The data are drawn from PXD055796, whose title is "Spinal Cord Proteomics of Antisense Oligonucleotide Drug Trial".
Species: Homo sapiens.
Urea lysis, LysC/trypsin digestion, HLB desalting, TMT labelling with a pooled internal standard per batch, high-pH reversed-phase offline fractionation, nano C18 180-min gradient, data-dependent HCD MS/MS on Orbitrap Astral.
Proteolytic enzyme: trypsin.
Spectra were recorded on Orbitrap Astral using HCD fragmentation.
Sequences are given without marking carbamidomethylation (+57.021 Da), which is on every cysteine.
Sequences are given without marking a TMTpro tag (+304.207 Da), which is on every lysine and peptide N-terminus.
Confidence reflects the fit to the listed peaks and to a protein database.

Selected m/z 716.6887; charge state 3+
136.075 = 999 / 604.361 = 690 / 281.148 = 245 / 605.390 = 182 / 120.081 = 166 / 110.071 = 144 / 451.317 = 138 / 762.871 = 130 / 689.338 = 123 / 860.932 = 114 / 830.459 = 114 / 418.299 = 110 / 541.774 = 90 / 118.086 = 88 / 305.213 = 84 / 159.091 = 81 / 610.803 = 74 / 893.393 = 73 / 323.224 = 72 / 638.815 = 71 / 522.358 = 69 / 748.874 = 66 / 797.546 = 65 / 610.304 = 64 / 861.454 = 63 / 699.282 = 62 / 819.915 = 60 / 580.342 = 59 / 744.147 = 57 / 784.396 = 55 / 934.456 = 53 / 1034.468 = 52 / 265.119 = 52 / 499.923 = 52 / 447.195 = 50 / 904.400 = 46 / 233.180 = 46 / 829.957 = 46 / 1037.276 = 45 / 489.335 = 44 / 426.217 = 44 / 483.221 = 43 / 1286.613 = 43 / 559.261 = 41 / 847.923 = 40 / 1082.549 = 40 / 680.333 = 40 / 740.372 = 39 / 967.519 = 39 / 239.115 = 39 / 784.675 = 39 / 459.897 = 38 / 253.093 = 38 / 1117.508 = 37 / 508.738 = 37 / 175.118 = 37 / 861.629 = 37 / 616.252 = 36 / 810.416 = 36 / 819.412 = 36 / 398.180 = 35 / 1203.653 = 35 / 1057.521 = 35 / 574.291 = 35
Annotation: y1 (118.086), y2 (281.148), b1 (418.299), b2 (489.335), b3 (604.361), b5 (830.459), b6 (967.519), b7 (1082.549), b7^2+ (541.774), b8^2+ (610.304), b10^2+ (689.338), b11^2+ (762.871), b12^2+ (819.412), b14^2+ (934.456), b10-18^2+ (680.333), b13-18^2+ (860.932), internal-HT (239.115), internal-HD (253.093), immonium H (110.071), immonium F (120.081), immonium Y (136.075), whole tag (305.213), b8^2+ iso1 (610.803), b12^2+ iso1 (819.915)
Proposed sequence: IADPEHDHTGFLTEYV, high, 99%
Modifications: only the fixed ones; Chemical formula: C91[13C]7H143N21[15N]2O31; Monoisotopic mass: 2147.0496 Da; Intensity explained: 62%; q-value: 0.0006; Organism: Homo sapiens; Neutral mass: 2147.044 Da; Cleavage: one end was not made by the enzyme; Stretches of unproven order: P4-E5, T9-G10, T13-E14